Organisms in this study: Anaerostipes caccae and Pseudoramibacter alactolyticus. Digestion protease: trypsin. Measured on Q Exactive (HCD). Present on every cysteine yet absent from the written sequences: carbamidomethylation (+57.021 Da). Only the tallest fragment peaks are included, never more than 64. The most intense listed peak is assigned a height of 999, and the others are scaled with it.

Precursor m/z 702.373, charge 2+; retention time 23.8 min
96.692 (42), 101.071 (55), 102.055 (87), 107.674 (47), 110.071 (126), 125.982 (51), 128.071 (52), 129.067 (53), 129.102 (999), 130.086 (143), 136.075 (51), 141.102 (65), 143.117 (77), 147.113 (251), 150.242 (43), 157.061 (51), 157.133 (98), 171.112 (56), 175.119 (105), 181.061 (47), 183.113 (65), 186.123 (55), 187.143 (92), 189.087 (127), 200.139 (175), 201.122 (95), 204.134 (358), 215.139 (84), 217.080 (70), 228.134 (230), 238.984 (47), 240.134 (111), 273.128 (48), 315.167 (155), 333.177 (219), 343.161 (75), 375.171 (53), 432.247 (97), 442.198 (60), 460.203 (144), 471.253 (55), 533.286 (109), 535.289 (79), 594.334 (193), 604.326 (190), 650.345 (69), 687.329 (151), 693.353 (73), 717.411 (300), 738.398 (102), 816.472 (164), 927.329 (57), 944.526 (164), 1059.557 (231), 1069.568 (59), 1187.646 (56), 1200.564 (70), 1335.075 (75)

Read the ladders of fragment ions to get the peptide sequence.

The neutral mass of the precursor (m/z 702.373, 2+) is 1402.731 Da.

We read the y series from the C-terminus, starting from water plus a proton (19.018):
y1 147.113: +128.095 = K
y2 204.134: +57.021 = G
y3 333.177: +129.043 = E
y4 432.247: +99.070 = V
y5 533.286: +101.039 = T
y6 604.326: +71.040 = A
y7 717.411: +113.085 = L/I
y8 816.472: +99.061 = V
y9 944.526: +128.054 = Q
y10 1059.557: +115.031 = D
y11 1187.646: +128.089 = K
Last y ion to whole peptide (MH+): 216.09 = a gap, perhaps D + T, or E + S

b ladder from the N-terminus, baseline proton = 1.007:
b2 217.080: +216.073 = a gap, perhaps D + T, or E + S
b4 460.203: +243.123 = a gap, perhaps D + K, or R + S
b6 687.329: +227.126 = a gap, perhaps A + R, or L/I + N, or Q + V

Sequence with mass gaps: (216.073 Da)KDQVLATVEGK. L = Leu or Ile.

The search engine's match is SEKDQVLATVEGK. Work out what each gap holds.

216.073 = SE (calculated 216.075)
The whole peptide comes to 1402.730 Da, against 1402.731 measured.

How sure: 0.99
Marked peaks: 101.071 (imm. Q); 102.055 (imm. E); 129.102 (y1-H2O); 130.086 (y1-NH3); 147.113 (y1); 183.113 (internal TV-H2O); 186.123 (y2-H2O); 189.087 (a2); 200.139 (internal QV-CO); 201.122 (internal TV); 204.134 (y2); 217.080 (b2); 228.134 (internal QV); 315.167 (y3-H2O); 333.177 (y3); 343.161 (internal DQV); 432.247 (y4); 442.198 (b4-H2O); 460.203 (b4); 471.253 (internal KDQV); 533.286 (y5); 594.334 (y11²⁺); 604.326 (y6); 650.345 (y12-NH3²⁺); 687.329 (b6); 717.411 (y7); 816.472 (y8); 944.526 (y9); 1059.557 (y10); 1187.646 (y11)